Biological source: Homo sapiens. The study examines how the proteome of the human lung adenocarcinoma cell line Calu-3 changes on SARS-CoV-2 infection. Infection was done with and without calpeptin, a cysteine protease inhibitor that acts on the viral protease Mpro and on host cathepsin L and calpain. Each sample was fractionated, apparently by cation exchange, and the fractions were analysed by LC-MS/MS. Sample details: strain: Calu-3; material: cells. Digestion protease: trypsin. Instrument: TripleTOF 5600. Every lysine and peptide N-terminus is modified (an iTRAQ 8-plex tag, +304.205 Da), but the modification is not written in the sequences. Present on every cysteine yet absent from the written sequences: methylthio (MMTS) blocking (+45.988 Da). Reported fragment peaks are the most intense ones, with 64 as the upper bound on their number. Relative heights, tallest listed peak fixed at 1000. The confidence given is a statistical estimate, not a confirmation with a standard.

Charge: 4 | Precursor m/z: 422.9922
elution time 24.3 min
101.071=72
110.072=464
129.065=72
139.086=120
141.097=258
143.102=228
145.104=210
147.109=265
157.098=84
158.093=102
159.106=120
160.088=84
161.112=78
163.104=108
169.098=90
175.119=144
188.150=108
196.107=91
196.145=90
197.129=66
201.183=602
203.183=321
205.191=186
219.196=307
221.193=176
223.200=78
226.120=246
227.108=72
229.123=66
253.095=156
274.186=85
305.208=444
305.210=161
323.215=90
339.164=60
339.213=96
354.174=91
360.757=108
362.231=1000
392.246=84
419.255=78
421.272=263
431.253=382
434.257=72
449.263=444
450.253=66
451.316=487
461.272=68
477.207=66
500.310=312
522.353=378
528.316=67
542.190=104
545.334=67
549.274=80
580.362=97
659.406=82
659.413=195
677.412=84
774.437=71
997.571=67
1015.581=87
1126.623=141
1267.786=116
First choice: GSPQQIDHAK (confidence 99%)
Modified residues: only the fixed ones | Theoretical neutral mass: 1687.9467 Da | Precursor error: -4.1 ppm | Cleavages seen: 7 of 9 | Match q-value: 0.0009 | Protein match: Far upstream element-binding protein 2 (KHSRP, Q92945) | Protein positions: 479-488 | Observed mass: 1687.940 Da | Order not shown by the fragments: P3-Q4, Q5-I6
Assigned peaks:
101.071=72 (imm(Q))
110.072=464 (imm(H))
129.065=72 (none)
139.086=120 (none)
141.097=258 (none)
143.102=228 (none)
145.104=210 (none)
147.109=265 (none)
157.098=84 (none)
158.093=102 (none)
159.106=120 (none)
160.088=84 (none)
161.112=78 (none)
163.104=108 (none)
169.098=90 (none)
175.119=144 (none)
188.150=108 (none)
196.107=91 (none)
196.145=90 (none)
197.129=66 (none)
201.183=602 (none)
203.183=321 (none)
205.191=186 (none)
219.196=307 (none)
221.193=176 (none)
223.200=78 (none)
226.120=246 (none)
227.108=72 (none)
229.123=66 (none)
253.095=156 (none)
274.186=85 (none)
305.208=444 (none)
305.210=161 (intact tag)
323.215=90 (none)
339.164=60 (none)
339.213=96 (none)
354.174=91 (internal PQQ)
360.757=108 (none)
362.231=1000 (b1)
392.246=84 (none)
419.255=78 (none)
421.272=263 (a2)
431.253=382 (b2-H2O)
434.257=72 (none)
449.263=444 (b2)
450.253=66 (none)
451.316=487 (y1)
461.272=68 (none)
477.207=66 (none)
500.310=312 (none)
522.353=378 (y2)
528.316=67 (none)
542.190=104 (none)
545.334=67 (none)
549.274=80 (none)
580.362=97 (none)
659.406=82 (none)
659.413=195 (y3)
677.412=84 (none)
774.437=71 (y4)
997.571=67 (y6-H2O)
1015.581=87 (y6)
1126.623=141 (y7-NH3)
1267.786=116 (none)